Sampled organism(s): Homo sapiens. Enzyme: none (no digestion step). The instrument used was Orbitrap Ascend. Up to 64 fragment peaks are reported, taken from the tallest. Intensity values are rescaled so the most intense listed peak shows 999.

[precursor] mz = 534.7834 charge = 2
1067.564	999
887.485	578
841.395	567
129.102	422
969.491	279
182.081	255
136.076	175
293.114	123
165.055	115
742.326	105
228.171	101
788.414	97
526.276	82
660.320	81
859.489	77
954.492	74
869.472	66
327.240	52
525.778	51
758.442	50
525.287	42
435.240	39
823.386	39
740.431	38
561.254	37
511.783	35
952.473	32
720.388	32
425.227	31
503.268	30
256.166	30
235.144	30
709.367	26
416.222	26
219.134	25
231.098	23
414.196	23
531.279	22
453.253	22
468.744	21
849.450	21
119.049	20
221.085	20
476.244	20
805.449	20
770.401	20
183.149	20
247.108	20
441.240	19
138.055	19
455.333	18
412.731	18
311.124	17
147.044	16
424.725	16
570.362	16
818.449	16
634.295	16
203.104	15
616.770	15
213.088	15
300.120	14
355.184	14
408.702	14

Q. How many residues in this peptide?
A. Number of residues: 9.

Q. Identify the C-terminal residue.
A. The residue is tyrosine (Y).

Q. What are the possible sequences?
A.
* VKVKDSTEY (confidence 0.99)

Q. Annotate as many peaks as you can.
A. Imm-Y 136.076 | y1 182.081 | int TE-CO 203.104 | int TE-H2O 213.088 | b2 228.171 | int TE 231.098 | y2-H2O 293.114 | y2 311.124 | b3 327.240 | b8-H2O²⁺ 435.240 | b4 455.333 | y8-H2O²⁺ 476.244 | prec-H2O²⁺ 525.778 | prec-NH3²⁺ 526.276 | b5 570.362 | b7-H2O 740.431 | y6 742.326 | b7 758.442 | y7-H2O 823.386 | y7 841.395 | a8 859.489 | b8-H2O 869.472 | b8 887.485 | y8-NH3 952.473 | y8 969.491

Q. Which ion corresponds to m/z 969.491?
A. The peak at m/z 969.491 belongs to y8, i.e. the last 8 residues (KVKDSTEY), charge 1+.